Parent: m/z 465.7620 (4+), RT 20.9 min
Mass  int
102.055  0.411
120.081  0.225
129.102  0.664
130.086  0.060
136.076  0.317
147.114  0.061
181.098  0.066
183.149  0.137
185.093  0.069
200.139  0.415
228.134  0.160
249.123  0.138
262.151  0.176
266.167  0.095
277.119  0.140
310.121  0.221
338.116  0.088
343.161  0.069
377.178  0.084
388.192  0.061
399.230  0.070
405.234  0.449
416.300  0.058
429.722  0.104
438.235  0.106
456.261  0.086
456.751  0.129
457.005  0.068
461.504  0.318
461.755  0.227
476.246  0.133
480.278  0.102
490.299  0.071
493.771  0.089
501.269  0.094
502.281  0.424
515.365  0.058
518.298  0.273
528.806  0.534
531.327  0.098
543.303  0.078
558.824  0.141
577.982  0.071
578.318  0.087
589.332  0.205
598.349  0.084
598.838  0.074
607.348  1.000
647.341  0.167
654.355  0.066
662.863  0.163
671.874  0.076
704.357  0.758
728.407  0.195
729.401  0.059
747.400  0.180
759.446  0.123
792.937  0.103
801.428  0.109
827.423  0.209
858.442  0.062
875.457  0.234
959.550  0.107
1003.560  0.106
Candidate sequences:
* KFELEPIKQSEDRLK | high
Theoretical neutral mass: 1859.0153 Da | Precursor mass error: +1.9 ppm | Backbone bonds with an ion: 12 of 14 | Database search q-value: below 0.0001 | From protein: DNA topoisomerase (Amuc_0898, B2UQJ6) | Location: 78-92 | Species: Akkermansia muciniphila | Observed mass: 1859.019 Da
Fragment matches: [(102.055, "imm E"), (120.081, "imm F"), (129.102, "y1-H2O"), (130.086, "y1-NH3"), (147.114, "y1"), (200.139, "y3-NH3²⁺"), (249.123, "internal-FE-CO"), (266.167, "y4²⁺"), (277.119, "internal-FE"), (388.192, "b3-NH3"), (405.234, "y10³⁺"), (416.300, "y3"), (429.722, "y7-NH3²⁺"), (438.235, "y7²⁺"), (461.504, "precursor-NH3⁴⁺"), (461.755, "precursor-NH3⁴⁺ isotope"), (493.771, "y8-NH3²⁺"), (501.269, "b4-NH3"), (502.281, "y8²⁺"), (518.298, "b4"), (531.327, "y4"), (558.824, "y9²⁺"), (577.982, "y14³⁺"), (578.318, "y14³⁺ isotope"), (598.349, "y10-H2O²⁺"), (598.838, "y10-NH3²⁺"), (607.348, "y10²⁺"), (647.341, "b5"), (662.863, "y11-H2O²⁺"), (671.874, "y11²⁺"), (728.407, "y12²⁺"), (729.401, "y6-H2O"), (747.400, "y6"), (792.937, "y13²⁺"), (858.442, "y7-NH3"), (875.457, "y7"), (1003.560, "y8")]
Looks chimeric with: NLDLVDSR [z=2] - b2 228.134, y2 262.151, b3 343.161, y3 377.178, y4 476.246, y5 589.332, y6 704.357

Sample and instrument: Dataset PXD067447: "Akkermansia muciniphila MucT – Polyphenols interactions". organism=Akkermansia muciniphila ATCC BAA-835. Experimental condition: strain: MucT (ATCC BAA-835); material: cells; medium: basal medium; treatment: vehicle control; time: 12 h. The peptides come from proteins digested with trypsin. Fragmentation: HCD; instrument: Orbitrap Exploris 480.